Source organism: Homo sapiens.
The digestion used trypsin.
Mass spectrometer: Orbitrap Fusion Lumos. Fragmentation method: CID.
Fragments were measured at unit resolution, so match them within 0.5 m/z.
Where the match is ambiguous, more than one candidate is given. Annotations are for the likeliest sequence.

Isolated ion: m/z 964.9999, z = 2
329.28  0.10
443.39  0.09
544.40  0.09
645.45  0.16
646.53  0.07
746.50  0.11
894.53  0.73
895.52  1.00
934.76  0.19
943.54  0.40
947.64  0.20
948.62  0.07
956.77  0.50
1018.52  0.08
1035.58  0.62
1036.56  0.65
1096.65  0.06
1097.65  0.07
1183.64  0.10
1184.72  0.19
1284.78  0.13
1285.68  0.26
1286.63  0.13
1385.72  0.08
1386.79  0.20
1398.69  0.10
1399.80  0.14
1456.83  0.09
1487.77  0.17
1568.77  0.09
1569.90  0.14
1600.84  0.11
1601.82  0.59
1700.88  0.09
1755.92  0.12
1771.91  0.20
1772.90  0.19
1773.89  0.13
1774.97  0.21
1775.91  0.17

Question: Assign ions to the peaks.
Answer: b1 = 329.28 | b2 = 443.39 | b3 = 544.40 | b4 = 645.45 | b4 M+1 = 646.53 | b5 = 746.50 | y7 = 894.53 | b8-NH3 = 1018.52 | b8 = 1035.58 | y9 = 1096.65 | y10 = 1183.64 | y11 = 1284.78 | b10 = 1285.68 | b10 M+1 = 1286.63 | y12 = 1385.72 | b11 = 1398.69 | b13 = 1568.77 | y14 = 1600.84

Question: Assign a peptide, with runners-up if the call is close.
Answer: (+229.16)-VNTTTSSDSYIGLWR (confidence 99%)